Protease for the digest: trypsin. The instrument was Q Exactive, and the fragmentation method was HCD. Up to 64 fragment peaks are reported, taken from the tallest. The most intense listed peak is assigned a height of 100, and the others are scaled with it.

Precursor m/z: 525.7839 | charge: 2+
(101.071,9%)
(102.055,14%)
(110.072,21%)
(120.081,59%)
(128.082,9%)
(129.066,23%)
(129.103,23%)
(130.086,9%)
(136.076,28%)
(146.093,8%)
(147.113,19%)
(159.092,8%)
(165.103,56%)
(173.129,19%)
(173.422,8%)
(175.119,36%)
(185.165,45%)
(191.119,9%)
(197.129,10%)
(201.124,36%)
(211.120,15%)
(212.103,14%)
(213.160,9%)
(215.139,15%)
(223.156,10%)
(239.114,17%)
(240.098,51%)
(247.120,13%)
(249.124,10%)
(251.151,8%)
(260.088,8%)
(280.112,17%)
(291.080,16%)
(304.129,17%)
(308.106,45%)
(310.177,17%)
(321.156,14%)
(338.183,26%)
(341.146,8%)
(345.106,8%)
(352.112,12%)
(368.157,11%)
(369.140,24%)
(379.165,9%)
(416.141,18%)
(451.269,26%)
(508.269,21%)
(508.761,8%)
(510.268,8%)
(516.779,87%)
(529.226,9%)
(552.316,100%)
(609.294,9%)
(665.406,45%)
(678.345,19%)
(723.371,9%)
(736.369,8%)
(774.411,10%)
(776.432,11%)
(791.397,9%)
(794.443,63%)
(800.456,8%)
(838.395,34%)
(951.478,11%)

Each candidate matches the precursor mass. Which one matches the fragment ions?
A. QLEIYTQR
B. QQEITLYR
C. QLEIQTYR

Final answer: B, QQEITLYR. Compare the matched b and y ions: 1 for A, 6 for B and 2 for C.

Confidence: confident
Ions assigned: 101.071 -> a1 | 102.055 -> imm. E | 136.076 -> imm. Y | 175.119 -> y1 | 197.129 -> int(IT-18) | 215.139 -> int(IT) | 239.114 -> b2-18 | 240.098 -> b2-17 | 321.156 -> y2-17 | 338.183 -> y2 | 368.157 -> b3-18 | 369.140 -> b3-17 | 451.269 -> y3 | 516.779 -> p-18(2+) | 552.316 -> y4 | 665.406 -> y5 | 776.432 -> y6-18 | 794.443 -> y6